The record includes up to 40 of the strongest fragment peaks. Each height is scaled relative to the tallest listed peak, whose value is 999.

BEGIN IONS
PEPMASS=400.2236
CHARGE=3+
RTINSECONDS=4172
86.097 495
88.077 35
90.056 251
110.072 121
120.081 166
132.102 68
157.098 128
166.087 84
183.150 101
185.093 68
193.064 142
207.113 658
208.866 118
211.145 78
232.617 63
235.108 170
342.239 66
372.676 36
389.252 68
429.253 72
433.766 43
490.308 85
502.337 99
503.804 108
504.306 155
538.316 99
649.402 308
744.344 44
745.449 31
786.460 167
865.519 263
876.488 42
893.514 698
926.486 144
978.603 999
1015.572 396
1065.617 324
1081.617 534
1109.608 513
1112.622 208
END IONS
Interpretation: APRAPRLMLCA 0.90
Modified residues: none | Theoretical neutral mass: 1197.6475 Da | Error: +1.3 ppm | Matched intensity: 37% | Backbone bonds with an ion: 3 of 10 | Source protein: Integrin alpha-3 (ITGA3, P26006) | Residues: 8-18 | Protein's organism: Homo sapiens | Stretches of unproven order: A1-M8
Identified fragments: 86.097 is immonium L/I; 90.056 is y1; 193.064 is y2; 503.804 is b9++; 745.449 is b7-NH3; 865.519 is a8; 876.488 is b8-NH3; 893.514 is b8; 1081.617 is a10; 1109.608 is b10
Probable co-eluting peptide: SPSAAHFITRL (3+), giving 132.102 is y1; 185.093 is b2; 389.252 is y3; 502.337 is y4; 649.402 is y5; 786.460 is y6; 1015.572 is y9; 1112.622 is y10

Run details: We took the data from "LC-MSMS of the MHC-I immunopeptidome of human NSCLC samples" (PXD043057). This sample is of Homo sapiens origin. Experimental condition: material: lung tumor tissue; clinical group: non-small cell lung carcinoma; extract: MHC class I immunoprecipitation (W6/32), eluted peptides. Sample preparation did not include digestion with a protease. Which instrument? orbitrap.